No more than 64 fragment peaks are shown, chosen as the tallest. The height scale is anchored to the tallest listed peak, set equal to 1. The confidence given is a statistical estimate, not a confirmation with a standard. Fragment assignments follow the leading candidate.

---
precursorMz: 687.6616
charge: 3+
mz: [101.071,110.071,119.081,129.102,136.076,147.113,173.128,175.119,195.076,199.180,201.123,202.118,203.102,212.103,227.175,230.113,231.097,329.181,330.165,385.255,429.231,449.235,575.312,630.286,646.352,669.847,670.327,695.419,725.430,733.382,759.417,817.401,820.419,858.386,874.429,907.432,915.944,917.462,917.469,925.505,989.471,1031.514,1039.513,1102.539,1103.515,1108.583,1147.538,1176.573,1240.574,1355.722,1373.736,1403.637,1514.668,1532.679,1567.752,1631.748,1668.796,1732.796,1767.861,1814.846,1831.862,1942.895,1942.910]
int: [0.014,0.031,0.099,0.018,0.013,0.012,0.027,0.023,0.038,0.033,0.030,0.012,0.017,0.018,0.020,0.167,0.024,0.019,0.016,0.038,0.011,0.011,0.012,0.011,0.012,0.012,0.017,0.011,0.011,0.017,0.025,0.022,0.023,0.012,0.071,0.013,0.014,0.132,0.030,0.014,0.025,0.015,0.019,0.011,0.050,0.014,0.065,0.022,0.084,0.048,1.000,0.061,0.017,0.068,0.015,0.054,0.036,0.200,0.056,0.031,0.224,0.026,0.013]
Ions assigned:
  175.12 y(1)
  385.26 y(3)
  759.42 y(7)
  989.47 y(9)
  1103.52 y(10)
  1240.57 y(11)
  1403.64 y(12)
  1532.68 y(13)
  1631.75 y(14)
  1732.80 y(15)
  1831.86 y(16)
  230.11 b(2)
  329.18 b(3)
  695.42 y(7)-64
  1039.51 y(10)-64
  1176.57 y(11)-64
  1514.67 y(13)-18
  1567.75 y(14)-64
  1668.80 y(15)-64
  858.39 y(15)-17^2
  1767.86 y(16)-64
  1814.85 y(16)-17
  907.43 y(16)-18^2
  1942.90 y(17)-17
  212.10 b(2)-18
  202.12 a(2)
  330.17 TVE internal
  429.23 VTVE internal
  101.07 Q immonium
  110.07 H immonium
  136.08 Y immonium
Putative IDs: {"TQVTVEYHNDN[+0.9840]GAM[+15.9949]VPLR": "98%"}
Elemental formula: C87H137N25O31S; Calculated monoisotopic mass: 2059.9633 Da; Bond coverage: 11 of 17; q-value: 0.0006; Precursor neutral mass: 2059.963 Da; Order not fixed by the main ion series: T1-Q2, D10-N11, G12-V15, P16-L17

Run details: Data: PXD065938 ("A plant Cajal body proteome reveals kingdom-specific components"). This sample is of Nicotiana benthamiana origin. The sample: material: leaf nuclear fractions and isolated Cajal bodies; extract: fluorescence-activated sorted nuclei and particles, crosslink reversed; method: label-free, Orbitrap Exploris 480, top20 HCD; pooled peak list. The digest was prepared with trypsin. Note that fragments of known charge are reported as if singly charged.